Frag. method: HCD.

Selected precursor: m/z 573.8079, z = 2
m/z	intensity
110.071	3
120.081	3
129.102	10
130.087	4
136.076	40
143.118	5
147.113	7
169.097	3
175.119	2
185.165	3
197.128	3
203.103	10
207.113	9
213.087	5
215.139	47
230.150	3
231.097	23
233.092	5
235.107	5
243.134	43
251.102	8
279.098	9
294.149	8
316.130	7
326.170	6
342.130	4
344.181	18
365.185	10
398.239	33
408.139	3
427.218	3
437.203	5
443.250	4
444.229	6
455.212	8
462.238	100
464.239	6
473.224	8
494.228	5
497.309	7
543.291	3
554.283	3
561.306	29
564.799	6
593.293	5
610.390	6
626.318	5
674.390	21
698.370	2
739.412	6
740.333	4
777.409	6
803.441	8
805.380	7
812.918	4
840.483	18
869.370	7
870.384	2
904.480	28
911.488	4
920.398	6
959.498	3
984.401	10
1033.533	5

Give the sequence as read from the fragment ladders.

The precursor appears at m/z 573.8079 with charge 2+; its neutral mass is 1145.601 Da.

The y-ion series, read from the C-terminus, with a start of 19.018 (water plus a proton):
y1 147.113: +128.095 = K
y2 294.149: +147.036 = M(+15.99)
y3 365.185: +71.036 = A
y4 462.238: +97.053 = P
y5 561.306: +99.068 = V
y6 674.390: +113.084 = L/I
y8 904.480: +230.090 = a gap that could be E + T, or M + V
Step from the final y ion to the whole peptide (MH+): 242.13 = a gap that could be E + L/I, or K + N

From a start of one proton (1.007), the b ions read from the N-terminal end:
b2 243.134: +242.127 = a gap that could be E + L/I, or K + N
b3 344.181: +101.047 = T
b4 473.224: +129.043 = E

These steps get as far as [gap 242.127]TELVPAM[+15.9949]K, leaving the gaps open. Any L could be I.

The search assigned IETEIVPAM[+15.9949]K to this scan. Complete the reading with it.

IE accounts for the 242.127 gap (calc. 242.127).
Calculated mass 1145.600 Da; observed 1145.601 Da.

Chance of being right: 99%
Fragment matches: y1-H2O at 129.10; y1-NH3 at 130.09; y1 at 147.11; internal PA at 169.10; internal VP at 197.13; internal ET-CO at 203.10; internal ET-H2O at 213.09; a2 at 215.14; y2-CH4SO at 230.15; internal ET at 231.10; b2 at 243.13; y2 at 294.15; internal PAM[+15.9949] at 316.13; b3-H2O at 326.17; b3 at 344.18; y3 at 365.19; y4-CH4SO at 398.24; internal TEIV at 443.25; y8-NH3^2+ at 444.23; b4-H2O at 455.21; y4 at 462.24; b4 at 473.22; y5-CH4SO at 497.31; y5 at 561.31; prec-H2O^2+ at 564.80; y6-CH4SO at 610.39; y6 at 674.39; y8-CH4SO at 840.48; y8 at 904.48